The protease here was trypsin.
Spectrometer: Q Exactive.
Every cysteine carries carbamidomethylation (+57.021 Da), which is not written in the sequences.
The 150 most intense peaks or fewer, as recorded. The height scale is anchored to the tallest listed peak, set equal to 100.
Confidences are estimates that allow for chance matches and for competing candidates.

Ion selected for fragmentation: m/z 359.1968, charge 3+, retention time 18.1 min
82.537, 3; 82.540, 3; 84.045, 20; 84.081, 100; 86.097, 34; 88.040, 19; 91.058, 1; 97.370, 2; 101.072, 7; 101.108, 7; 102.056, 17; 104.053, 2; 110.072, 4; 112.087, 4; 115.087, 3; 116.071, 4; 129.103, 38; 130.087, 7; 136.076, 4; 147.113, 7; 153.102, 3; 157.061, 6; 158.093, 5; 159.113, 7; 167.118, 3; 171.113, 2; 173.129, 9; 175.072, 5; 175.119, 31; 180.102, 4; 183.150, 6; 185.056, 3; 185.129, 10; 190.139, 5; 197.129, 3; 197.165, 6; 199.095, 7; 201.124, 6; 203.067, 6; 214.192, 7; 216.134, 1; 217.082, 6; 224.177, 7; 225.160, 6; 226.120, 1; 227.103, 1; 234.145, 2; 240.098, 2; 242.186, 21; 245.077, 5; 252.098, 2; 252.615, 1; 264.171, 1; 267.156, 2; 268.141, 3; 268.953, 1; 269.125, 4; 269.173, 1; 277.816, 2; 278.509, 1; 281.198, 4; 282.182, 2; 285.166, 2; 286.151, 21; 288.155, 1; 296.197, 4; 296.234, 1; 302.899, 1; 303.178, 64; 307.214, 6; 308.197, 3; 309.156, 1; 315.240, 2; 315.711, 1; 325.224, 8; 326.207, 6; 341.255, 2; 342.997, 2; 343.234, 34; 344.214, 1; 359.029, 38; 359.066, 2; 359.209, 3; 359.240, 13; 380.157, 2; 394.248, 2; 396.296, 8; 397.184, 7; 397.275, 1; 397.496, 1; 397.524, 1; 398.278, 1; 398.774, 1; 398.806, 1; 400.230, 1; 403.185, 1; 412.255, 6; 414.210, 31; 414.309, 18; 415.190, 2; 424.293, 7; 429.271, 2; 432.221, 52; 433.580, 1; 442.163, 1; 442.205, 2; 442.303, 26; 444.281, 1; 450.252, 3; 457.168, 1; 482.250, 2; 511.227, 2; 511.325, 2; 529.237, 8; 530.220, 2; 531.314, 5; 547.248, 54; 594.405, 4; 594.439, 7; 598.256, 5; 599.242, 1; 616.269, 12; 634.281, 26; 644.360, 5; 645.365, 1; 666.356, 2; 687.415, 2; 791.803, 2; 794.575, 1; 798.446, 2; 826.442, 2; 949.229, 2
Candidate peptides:
- KLTVSDEQR, very high
Mods: none; Chemical formula: C44H78N14O17; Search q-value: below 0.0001; Neutral mass: 1074.569 Da; Order not fixed by the main ion series: K1-L2
Explained peaks: 84.081: imm(K-NH3); 303.178: y2; 547.248: y4; 432.221: y3; 86.097: imm(L/I); 343.234: b3; 414.210: y3-H2O; 175.119: y1; 634.281: y5; 442.303: b4; 242.186: b2; 286.151: y2-NH3; 84.045: imm(E-H2O); 88.040: imm(D); 414.309: a4; 102.056: imm(E); 616.269: y5-H2O; 173.129: int TV-CO; 529.237: y4-H2O; 325.224: b3-H2O; 424.293: b4-H2O; 224.177: b2-H2O; 101.072: imm(Q); 214.192: a2; 101.108: a1; 203.067: int SD; 326.207: b3-NH3; 201.124: int TV; 217.082: int DE-CO; 225.160: b2-NH3; 644.360: b6; 158.093: y1-NH3; 245.077: int DE; 175.072: int SD-CO; 112.087: imm(R-NH3); 185.056: int SD-H2O; 315.240: a3; 530.220: y4-NH3; 415.190: y3-NH3; 511.325: b5-H2O; 285.166: y2-H2O; 288.155: int TVS; 403.185: int TVSD; 645.365: b6+i